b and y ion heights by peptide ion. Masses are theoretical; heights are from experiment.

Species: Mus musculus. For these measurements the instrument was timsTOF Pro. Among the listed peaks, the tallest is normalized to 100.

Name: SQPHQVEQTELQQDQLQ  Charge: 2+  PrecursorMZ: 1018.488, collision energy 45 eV
	388.219, 29.4 [y3]
	450.210, 67.6 [b4]
	503.246, 43.1 [y4]
	578.268, 63.7 [b5]
	631.305, 74.5 [y5]
	677.337, 66.7 [b6]
	759.363, 100.0 [y6]
	806.379, 83.3 [b7]
	872.447, 37.3 [y7]
	934.438, 61.8 [b8]
	1001.490, 47.1 [y8]
	1035.485, 23.5 [b9]
	1102.537, 20.6 [y9]

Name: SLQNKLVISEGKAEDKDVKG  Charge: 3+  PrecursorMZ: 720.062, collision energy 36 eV
	303.203, 61.7 [y3]
	523.777, 79.8 [y10²⁺]
	546.325, 43.6 [y5]
	588.299, 87.3 [y11²⁺]
	631.815, 56.4 [y12²⁺]
	661.352, 64.9 [y6]
	684.404, 36.2 [b6]
	684.896, 100.0 [b13²⁺]
	688.357, 63.8 [y13²⁺]
	737.891, 44.7 [y14²⁺]
	749.417, 84.0 [b14²⁺]
	783.472, 10.6 [b7]
	790.394, 48.9 [y7]
	794.433, 85.1 [y15²⁺]
	806.931, 59.6 [b15²⁺]
	858.481, 59.6 [y16²⁺]
	861.431, 23.4 [y8]
	915.502, 97.9 [y17²⁺]
	928.492, 94.7 [b17²⁺]
	978.026, 12.8 [b18²⁺]
	979.531, 58.5 [y18²⁺]
	989.526, 60.6 [y9]
	1046.548, 53.2 [y10]

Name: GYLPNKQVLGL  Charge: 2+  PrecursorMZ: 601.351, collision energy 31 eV
	302.207, 50.5 [y3]
	529.334, 54.3 [y5]
	657.429, 9.7 [y6]
	673.367, 35.9 [b6]
	771.472, 48.5 [y7]
	801.425, 22.3 [b7]
	868.525, 100.0 [y8]
	900.494, 53.4 [b8]
	981.609, 8.7 [y9]
	1013.578, 48.5 [b9]
	1070.599, 76.7 [b10]

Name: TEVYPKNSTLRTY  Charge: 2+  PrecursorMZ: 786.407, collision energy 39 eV
	330.166, 92.9 [b3]
	740.394, 47.1 [y6]
	854.437, 58.8 [y7]
	982.532, 23.5 [y8]
	1079.584, 100.0 [y9]

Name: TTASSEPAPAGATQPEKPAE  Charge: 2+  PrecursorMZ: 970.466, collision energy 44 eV
	316.150, 89.0 [y3]
	361.172, 89.0 [b4]
	444.245, 100.0 [y4]
	577.246, 58.5 [b6]
	670.341, 96.3 [y6]
	674.299, 76.8 [b7]
	745.336, 53.7 [b8]
	798.399, 50.0 [y7]
	899.447, 36.6 [y8]
	913.426, 72.0 [b10]
	970.448, 75.6 [b11]
	970.484, 46.3 [y9]
	1027.505, 13.4 [y10]
	1041.485, 52.4 [b12]
	1098.543, 24.4 [y11]

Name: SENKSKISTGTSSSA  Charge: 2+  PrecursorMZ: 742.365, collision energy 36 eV
	351.151, 55.7 [y4]
	452.199, 69.3 [y5]
	509.220, 78.4 [y6]
	546.252, 61.4 [b5]
	610.268, 27.3 [y7]
	674.347, 100.0 [b6]
	697.300, 54.5 [y8]
	787.431, 59.1 [b7]
	810.384, 23.9 [y9]
	874.463, 52.3 [b8]
	975.511, 58.0 [b9]
	1025.511, 11.4 [y11]

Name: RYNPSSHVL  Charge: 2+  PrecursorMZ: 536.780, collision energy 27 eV
	368.229, 32.2 [y3]
	434.215, 31.6 [b3]
	455.261, 22.8 [y4]
	531.267, 28.1 [b4]
	542.293, 42.7 [y5]
	618.299, 68.4 [b5]
	639.346, 28.1 [y6]
	705.331, 100.0 [b6]
	753.389, 19.9 [y7]
	842.390, 42.1 [b7]
	916.452, 28.1 [y8]

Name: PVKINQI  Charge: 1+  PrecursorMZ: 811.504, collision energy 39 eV
	325.223, 88.4 [b3]
	374.203, 46.4 [y3]
	438.307, 100.0 [b4]
	487.287, 13.4 [y4]
	552.350, 94.6 [b5]
	615.382, 52.7 [y5]
	680.409, 91.9 [b6]
	714.451, 28.6 [y6]

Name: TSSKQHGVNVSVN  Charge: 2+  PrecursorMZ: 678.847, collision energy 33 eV
	404.214, 82.7 [b4]
	532.273, 50.0 [y5]
	631.341, 50.0 [y6]
	669.331, 76.5 [b6]
	688.362, 45.9 [y7]
	726.353, 35.7 [b7]
	825.421, 37.7 [y8]
	939.464, 22.4 [b9]
	953.480, 21.4 [y9]
	1038.533, 100.0 [b10]